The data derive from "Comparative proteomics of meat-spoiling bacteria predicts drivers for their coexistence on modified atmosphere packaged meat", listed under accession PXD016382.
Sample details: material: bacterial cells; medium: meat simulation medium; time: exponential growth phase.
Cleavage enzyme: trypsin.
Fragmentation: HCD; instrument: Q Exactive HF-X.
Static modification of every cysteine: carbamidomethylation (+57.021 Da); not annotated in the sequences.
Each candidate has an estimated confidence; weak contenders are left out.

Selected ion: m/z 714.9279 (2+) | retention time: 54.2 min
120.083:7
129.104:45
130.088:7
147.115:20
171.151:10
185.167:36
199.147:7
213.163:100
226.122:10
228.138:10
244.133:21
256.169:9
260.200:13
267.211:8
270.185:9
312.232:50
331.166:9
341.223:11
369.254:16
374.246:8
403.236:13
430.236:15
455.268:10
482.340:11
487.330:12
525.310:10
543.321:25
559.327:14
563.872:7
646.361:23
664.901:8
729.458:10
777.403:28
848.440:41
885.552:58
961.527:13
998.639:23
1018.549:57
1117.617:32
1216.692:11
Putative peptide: VLVVGLAMSGVNAAK
Reliability: 0.99
Chemical formula: C63H113N17O18S | Mass error: +16.9 ppm | Intensity explained: 70% | Protein: UDP-N-acetylmuramoylalanine--D-glutamate ligase (murD, A0AAW8REG1) | Stretches of unproven order: V1-L2, G10-V11, N12-A14
Annotation:
y1 147.115
y4 403.236
y6 559.327
y7 646.361
y8 777.403
y9 848.440
y10 961.527
y11 1018.549
y12 1117.617
y13 1216.692
b2 213.163
b3 312.232
y1-18 129.104
y1-17 130.088
a2 185.167
internal VV-28 171.151
internal VV 199.147
internal SGV-18 226.122
internal SGV 244.133
internal VVG 256.169
internal VGL 270.185
internal VGLA 341.223
internal LVVG 369.254
Probably mixed in: VSDKIGVIENLLK/2 at m/z 714.44, with y2 260.200, b4 430.236, y4 487.330, b5 543.321, y6 729.458, y8 885.552, y9 998.639